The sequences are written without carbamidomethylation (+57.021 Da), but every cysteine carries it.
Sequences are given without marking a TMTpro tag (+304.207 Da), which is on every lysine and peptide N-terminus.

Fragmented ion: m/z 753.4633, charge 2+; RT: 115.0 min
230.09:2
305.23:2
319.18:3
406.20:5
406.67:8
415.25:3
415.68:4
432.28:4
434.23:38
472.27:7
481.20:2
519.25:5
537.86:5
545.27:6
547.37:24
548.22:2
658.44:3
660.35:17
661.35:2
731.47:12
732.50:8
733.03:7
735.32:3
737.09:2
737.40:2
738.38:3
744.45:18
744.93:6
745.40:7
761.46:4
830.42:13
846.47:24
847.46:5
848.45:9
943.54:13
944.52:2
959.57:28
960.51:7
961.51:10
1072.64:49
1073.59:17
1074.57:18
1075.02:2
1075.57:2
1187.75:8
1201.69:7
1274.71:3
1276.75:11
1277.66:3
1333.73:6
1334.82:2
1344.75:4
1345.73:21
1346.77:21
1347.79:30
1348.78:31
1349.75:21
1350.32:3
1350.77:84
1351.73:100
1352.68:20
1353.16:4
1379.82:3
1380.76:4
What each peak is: y3 +SGR at 319.18, y4 +L at 432.28, y5 +L at 545.27, y6 +I at 658.44, y8 +TS at 846.47, y9 +I at 959.57, y10 +I at 1072.64, b1 +E at 434.23, b2 +I at 547.37, b3 +I at 660.35, b4 +T at 761.46, b5 +S at 848.45, b6 +I at 961.51, b7 +L at 1074.57, b8 +L at 1187.75, b9 +S at 1274.71, b5-H2O at 830.42, b6-H2O at 943.54, a1 at 406.20, a2 at 519.25, prec-H2O++ at 744.45, b2 13C at 548.22, b3 13C at 661.35, y8 13C at 847.46, b6-H2O 13C at 944.52, y9 13C at 960.51, y10 13C at 1073.59
What it could be:
1. EIITSILLSGR (99%)
Modified residues: only the fixed ones; Monoisotopic mass: 1504.9149 Da; Precursor error: -1.9 ppm; Protein: Protein-tyrosine kinase 2-beta (PTK2B, Q14289); Location: 69-79; Precursor neutral mass: 1504.912 Da

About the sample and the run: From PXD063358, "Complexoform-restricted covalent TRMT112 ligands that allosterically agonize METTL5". Taxonomy: Homo sapiens. The peptides result from digestion with trypsin. Fragmented by CID. Fragment tolerance: 0.5 m/z.